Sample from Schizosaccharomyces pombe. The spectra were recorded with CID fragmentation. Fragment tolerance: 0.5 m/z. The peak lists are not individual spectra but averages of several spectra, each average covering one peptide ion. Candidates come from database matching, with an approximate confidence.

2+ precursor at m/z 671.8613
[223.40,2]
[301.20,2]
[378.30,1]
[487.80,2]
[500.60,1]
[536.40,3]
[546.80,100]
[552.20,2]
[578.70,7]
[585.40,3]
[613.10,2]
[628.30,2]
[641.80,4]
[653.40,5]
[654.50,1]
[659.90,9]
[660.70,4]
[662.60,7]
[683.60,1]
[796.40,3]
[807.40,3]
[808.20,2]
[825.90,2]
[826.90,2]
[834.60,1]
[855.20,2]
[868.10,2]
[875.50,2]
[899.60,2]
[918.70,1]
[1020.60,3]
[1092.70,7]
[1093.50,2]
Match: SYPQALFFTLR
ID confidence: fairly confident
Modifications: none; Intensity explained: 66%; From protein: SAGA complex/NuA4 acetyltransferase complex subunit Tra1 (tra1, Q9HFE8); Location: 3054-3064; Species: Schizosaccharomyces pombe
Identified fragments: y(4) 536.40, y(6) 796.40, y(9) 1092.70, y(9)^2 546.80, b(6) 659.90, b(7) 807.40, y(9) iso1 1093.50